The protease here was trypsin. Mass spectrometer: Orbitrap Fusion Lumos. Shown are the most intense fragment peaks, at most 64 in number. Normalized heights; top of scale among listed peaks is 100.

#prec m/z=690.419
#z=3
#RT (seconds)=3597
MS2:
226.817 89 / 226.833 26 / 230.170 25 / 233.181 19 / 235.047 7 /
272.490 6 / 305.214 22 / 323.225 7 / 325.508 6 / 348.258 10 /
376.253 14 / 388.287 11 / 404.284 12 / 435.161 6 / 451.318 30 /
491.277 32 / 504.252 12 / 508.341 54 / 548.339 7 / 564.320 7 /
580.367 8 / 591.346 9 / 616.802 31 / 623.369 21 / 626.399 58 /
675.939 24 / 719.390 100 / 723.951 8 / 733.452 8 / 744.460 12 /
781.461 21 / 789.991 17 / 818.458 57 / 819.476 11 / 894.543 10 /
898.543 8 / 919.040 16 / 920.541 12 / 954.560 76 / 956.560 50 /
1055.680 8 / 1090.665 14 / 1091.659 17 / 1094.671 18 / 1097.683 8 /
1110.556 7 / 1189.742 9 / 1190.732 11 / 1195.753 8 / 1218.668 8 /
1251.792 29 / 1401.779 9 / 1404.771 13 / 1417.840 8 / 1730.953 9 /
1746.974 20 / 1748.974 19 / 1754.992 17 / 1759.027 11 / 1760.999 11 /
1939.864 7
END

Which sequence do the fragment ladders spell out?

In neutral form, the 3+ precursor at m/z 690.419 has a mass of 2068.235 Da.

y series | from C-terminus | start H2O + H+ (19.018):
y1 451.318: +432.300 = K(+304.21)
y2 508.341: +57.023 = G
y3 623.369: +115.028 = D
y4 1055.680: +432.311 = K(+304.21)
y6 1251.792: +196.112 = possibly P + V (order not shown)
Step from the last y ion to MH+: 817.45 = a gap, left open

Reading the b ions from the N-terminus, with a proton (1.007) as the start:
b1 376.253: +375.246 = A with the terminal +304.21
b2 491.277: +115.024 = D
b4 719.390: +228.113 = possibly D + L/I, or E + V, or M + P (order not shown)
b5 818.458: +99.068 = V

Together the steps give [TMTpro]-AD{228.113}V{196.112}K[TMTpro]DGK[TMTpro], with each open stretch written as its mass.

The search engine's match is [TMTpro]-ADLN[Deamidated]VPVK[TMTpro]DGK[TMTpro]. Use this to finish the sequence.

228.113 = LN[Deamidated] (calculated 228.111)
196.112 = PV (calculated 196.121)
Whole peptide: calculated 2068.235 Da, measured 2068.235.

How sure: 99%
Ion assignments: 305.214 is tag ion | 348.258 is a1 | 376.253 is b1 | 451.318 is y1 | 491.277 is b2 | 508.341 is y2 | 548.339 is int(K[TMTpro]D) | 623.369 is y3 | 626.399 is y6++ | 675.939 is y7++ | 719.390 is b4 | 723.951 is b8++ | 733.452 is y8++ | 744.460 is int(PVK[TMTpro]D) | 781.461 is b9++ | 789.991 is y9++ | 818.458 is b5 | 1055.680 is y4 | 1251.792 is y6